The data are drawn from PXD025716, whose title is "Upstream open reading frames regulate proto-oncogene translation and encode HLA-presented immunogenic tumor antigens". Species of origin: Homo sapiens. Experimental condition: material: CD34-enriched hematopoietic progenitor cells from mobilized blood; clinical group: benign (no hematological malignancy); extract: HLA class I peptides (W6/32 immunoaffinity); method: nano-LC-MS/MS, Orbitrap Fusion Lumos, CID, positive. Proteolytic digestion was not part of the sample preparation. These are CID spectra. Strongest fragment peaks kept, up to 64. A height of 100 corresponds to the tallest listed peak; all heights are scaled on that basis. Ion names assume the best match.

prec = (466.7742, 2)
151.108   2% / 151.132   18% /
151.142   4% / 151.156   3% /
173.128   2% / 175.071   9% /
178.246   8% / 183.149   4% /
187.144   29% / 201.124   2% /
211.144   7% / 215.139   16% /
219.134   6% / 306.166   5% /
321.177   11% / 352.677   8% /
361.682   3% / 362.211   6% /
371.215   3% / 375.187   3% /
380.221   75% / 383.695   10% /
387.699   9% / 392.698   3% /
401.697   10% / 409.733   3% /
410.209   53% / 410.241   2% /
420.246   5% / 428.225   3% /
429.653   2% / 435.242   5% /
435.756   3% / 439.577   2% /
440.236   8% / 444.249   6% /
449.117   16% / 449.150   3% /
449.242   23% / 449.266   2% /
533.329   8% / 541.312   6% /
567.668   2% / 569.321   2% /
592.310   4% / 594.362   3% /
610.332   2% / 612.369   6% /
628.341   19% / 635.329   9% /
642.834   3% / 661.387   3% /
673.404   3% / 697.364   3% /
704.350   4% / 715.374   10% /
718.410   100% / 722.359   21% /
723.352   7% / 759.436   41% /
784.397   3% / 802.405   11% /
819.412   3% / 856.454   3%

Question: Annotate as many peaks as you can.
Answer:
ion	m/z
y3 +SSK	321.177
y4 +V	420.246
y5 +I	533.329
y6 +Q	661.387
y7 +G	718.410
b2 +TL	215.139
b6	612.369
b6-H2O	594.362
a2	187.144

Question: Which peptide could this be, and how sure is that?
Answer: TLGQIVSSK
Reliability: almost certain